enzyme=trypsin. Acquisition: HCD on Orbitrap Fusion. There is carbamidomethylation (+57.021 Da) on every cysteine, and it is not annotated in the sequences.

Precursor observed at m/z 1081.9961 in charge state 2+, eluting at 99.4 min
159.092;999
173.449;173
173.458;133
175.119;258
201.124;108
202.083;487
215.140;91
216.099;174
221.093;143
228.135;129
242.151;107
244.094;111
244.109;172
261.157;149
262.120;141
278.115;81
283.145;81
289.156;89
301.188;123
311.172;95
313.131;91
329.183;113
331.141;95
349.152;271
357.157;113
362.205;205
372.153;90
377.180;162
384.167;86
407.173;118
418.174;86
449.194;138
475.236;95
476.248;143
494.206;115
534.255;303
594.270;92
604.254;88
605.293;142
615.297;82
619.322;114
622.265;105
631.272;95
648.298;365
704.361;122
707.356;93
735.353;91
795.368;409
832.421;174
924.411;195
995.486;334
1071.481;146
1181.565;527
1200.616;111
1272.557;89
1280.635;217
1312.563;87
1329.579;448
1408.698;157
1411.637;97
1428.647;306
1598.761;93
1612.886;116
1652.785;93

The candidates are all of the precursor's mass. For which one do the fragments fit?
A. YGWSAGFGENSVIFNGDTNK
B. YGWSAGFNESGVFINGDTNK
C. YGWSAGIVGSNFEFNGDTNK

C = YGWSAGIVGSNFEFNGDTNK. A count of matched b and y ions gives 10 for A, 10 for B and 16 for C.

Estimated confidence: 0.99
Ions assigned: 159.092 -> immonium W, 202.083 -> internal SN, 216.099 -> internal TN, 221.093 -> b2, 242.151 -> internal AGI, 244.109 -> internal GW, 261.157 -> y2, 262.120 -> internal NF, 313.131 -> internal GWS-H2O, 329.183 -> internal SAGI, 331.141 -> internal GWS, 349.152 -> internal SNF, 362.205 -> y3, 407.173 -> b3, 494.206 -> b4, 534.255 -> y5, 594.270 -> a6, 604.254 -> b6-H2O, 622.265 -> b6, 631.272 -> y6-NH3, 648.298 -> y6, 707.356 -> a7, 735.353 -> b7, 795.368 -> y7, 924.411 -> y8, 1071.481 -> y9, 1272.557 -> y11, 1312.563 -> y12-NH3, 1329.579 -> y12, 1428.647 -> y13, 1598.761 -> y15